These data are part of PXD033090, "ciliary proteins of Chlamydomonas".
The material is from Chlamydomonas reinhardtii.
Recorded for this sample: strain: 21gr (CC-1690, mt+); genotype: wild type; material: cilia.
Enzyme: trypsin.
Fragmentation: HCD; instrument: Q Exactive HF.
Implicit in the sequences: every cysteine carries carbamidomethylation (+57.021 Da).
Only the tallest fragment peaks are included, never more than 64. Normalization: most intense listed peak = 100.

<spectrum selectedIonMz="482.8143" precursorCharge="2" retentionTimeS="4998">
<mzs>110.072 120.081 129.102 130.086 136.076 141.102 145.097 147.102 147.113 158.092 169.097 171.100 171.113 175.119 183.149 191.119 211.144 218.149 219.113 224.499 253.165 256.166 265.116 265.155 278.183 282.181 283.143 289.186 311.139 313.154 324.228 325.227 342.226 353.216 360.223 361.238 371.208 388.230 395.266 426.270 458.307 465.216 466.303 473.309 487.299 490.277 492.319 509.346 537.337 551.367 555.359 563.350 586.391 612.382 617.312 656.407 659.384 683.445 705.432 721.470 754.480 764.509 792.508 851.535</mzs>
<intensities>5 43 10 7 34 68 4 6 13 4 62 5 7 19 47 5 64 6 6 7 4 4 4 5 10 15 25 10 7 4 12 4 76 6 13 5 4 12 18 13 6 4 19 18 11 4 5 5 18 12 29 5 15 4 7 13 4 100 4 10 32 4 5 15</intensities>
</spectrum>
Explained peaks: y1 +K (147.11) | y2 +A (218.15) | y3 +A (289.19) | y4 +A (360.22) | y5 +L (473.31) | y6 +L (586.39) | y7 +P (683.45) | y7++ (342.23) | y8 +A (754.48) | y9 +P (851.54) | y9++ (426.27) | b2 +LP (211.14) | b3 +A (282.18) | b5 +PL (492.32) | y1-H2O (129.10) | y1-NH3 (130.09) | a2 (183.15) | internal-PA-CO (141.10) | internal-PA (169.10) | internal-LAA (256.17) | internal-PLL (324.23) | internal-APLL (395.27) | internal-PLLAA (466.30) | internal-PLLAAA (537.34) | internal-PAPLLA (563.35)
Likeliest peptide: LPAPLLAAAK [near certain]
Modifications: none
Mass error: +2.4 ppm
Backbone bonds with an ion: 9 of 9
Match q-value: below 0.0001
Protein: PLAT domain-containing protein (CHLRE_03g166800v5, A0A2K3DWS6)
Species: Chlamydomonas reinhardtii
Order not fixed by the main ion series: none